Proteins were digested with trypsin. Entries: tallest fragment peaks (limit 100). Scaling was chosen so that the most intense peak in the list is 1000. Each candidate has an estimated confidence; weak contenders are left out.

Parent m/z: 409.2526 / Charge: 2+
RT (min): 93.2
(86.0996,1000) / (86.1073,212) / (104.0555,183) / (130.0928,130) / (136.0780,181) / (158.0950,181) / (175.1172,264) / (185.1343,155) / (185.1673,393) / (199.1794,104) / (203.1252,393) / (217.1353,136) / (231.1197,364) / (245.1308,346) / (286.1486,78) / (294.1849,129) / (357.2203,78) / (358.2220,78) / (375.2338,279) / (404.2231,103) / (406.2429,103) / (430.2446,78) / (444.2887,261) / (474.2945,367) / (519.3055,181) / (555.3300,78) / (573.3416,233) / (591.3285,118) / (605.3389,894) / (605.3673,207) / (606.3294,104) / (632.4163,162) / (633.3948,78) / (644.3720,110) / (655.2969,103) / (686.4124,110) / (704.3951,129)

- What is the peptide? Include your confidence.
  LVMVISR
How sure: very likely, 95%

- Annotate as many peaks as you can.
  immonium M	104.0555
y1-NH3+	158.0950
y1+	175.1172
a2+	185.1673
y3-H2O+	357.2203
y3+	375.2338
y4+	474.2945
y5+	605.3389
y6-H2O+	686.4124

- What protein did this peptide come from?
  Sodium/proline symporter (putP, A0ABD7CB67, Helicobacter pylori), residues 369 to 375 (not unique: other genes encoding it, 15).